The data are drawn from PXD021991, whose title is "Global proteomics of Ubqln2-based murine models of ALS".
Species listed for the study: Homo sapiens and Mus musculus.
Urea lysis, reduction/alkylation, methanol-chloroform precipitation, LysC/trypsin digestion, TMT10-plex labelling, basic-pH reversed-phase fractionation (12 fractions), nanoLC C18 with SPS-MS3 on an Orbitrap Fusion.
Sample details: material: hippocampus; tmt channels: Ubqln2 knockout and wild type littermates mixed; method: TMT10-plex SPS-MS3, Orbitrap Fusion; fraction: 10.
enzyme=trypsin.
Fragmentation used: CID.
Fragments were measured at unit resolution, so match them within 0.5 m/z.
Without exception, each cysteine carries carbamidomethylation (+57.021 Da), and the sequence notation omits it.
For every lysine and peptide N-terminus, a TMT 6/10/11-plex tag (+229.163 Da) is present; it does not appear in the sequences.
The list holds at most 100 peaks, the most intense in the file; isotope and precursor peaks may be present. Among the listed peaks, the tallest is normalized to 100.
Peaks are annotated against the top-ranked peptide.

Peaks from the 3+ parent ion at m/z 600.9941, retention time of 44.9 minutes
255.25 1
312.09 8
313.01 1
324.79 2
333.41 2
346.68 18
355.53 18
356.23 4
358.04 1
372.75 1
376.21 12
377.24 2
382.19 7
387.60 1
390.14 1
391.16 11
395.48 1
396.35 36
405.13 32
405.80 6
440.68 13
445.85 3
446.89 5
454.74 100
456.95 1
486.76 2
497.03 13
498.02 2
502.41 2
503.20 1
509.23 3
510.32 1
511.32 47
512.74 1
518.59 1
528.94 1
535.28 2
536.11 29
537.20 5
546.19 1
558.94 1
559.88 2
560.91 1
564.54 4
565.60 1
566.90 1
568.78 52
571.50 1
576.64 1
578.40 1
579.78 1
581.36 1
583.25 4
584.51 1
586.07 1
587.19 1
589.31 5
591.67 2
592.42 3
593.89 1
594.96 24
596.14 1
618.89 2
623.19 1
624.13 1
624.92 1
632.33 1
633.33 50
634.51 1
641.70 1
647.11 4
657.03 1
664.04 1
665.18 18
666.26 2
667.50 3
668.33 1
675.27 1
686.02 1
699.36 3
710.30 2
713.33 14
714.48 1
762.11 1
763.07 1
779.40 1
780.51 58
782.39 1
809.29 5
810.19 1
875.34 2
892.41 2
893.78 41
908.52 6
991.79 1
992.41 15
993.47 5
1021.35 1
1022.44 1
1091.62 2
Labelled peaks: 312.09 = b(4)²⁺ | 346.68 = b(5)-H2O²⁺ | 355.53 = b(5)²⁺ | 376.21 = y(1) | 377.24 = y(1) M+1 | 391.16 = y(4)²⁺ | 396.35 = b(6)-H2O²⁺ | 405.13 = b(6)²⁺ | 445.85 = b(7)-H2O²⁺ | 454.74 = b(7)²⁺ | 497.03 = y(6)²⁺ | 509.23 = b(3) | 510.32 = b(3) M+1 | 511.32 = b(8)²⁺ | 536.11 = y(2) | 537.20 = y(2) M+1 | 568.78 = b(9)²⁺ | 594.96 = p-H2O³⁺ | 633.33 = b(10)²⁺ | 665.18 = y(3) | 666.26 = y(3) M+1 | 713.33 = b(11)²⁺ | 780.51 = y(4) | 809.29 = b(6) | 810.19 = b(6) M+1 | 908.52 = b(7) | 992.41 = y(6) | 993.47 = y(6) M+1
Sequence: AAHNSVVIDECK (confidence 99%)
Modifications: only the fixed ones
Formula: C71[13C]8H131N19[15N]2O24S
Error: -0.1 ppm
Cleavages seen: 9 of 11
Peptide ends: one end was not made by the enzyme
Residues whose order the peaks leave open: A1-H3